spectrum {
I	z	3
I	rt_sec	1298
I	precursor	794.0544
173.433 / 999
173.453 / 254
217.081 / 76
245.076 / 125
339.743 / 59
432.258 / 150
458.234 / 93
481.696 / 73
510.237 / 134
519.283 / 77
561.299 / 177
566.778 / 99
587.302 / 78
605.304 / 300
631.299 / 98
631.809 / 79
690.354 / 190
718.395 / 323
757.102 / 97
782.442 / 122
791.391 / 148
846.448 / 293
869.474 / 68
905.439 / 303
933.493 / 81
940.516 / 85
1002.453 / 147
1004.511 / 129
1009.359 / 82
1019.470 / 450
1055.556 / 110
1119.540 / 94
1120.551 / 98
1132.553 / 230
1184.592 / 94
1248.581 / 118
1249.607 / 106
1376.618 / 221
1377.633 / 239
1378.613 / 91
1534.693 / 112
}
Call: M[Oxidation]RTLSLQSAN[Deamidated]EINNTEEREK (prob. 0.99)
Mods: oxidation on M1 and deamidation on N10; Error: +3.3 ppm; Explained intensity: 69%; Source protein: Flagellin (fliC, Q18CX7); Position in protein: 90-109; Protein's organism: Clostridioides difficile; Observed mass: 2379.141 Da; Order taken from the database: M1-S5, R18-K20
Fragment ions:
| m/z | ion |
|---|---|
| 217.081 | N[Deamidated]E-CO internal |
| 245.076 | N[Deamidated]E internal |
| 432.258 | y3 |
| 458.234 | b8-H2O^2 |
| 510.237 | y8^2 |
| 561.299 | y4 |
| 566.778 | y9^2 |
| 587.302 | b5-H2O |
| 605.304 | b5 |
| 631.299 | y10^2 |
| 690.354 | y5 |
| 718.395 | b6 |
| 791.391 | y6 |
| 846.448 | b7 |
| 869.474 | b8-CH4SO |
| 905.439 | y7 |
| 933.493 | b8 |
| 940.516 | b9-CH4SO |
| 1002.453 | y8-NH3 |
| 1004.511 | b9 |
| 1019.470 | y8 |
| 1119.540 | b10 |
| 1120.551 | b10 M+1 |
| 1132.553 | y9 |
| 1184.592 | b11-CH4SO |
| 1248.581 | b11 |
| 1376.618 | y11 |
| 1377.633 | y11 M+1 |
| 1534.693 | y13 |

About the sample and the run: organism=Clostridioides difficile 630. Digested with trypsin. The mass spectrometer used was Orbitrap Fusion, with HCD as the fragmentation method.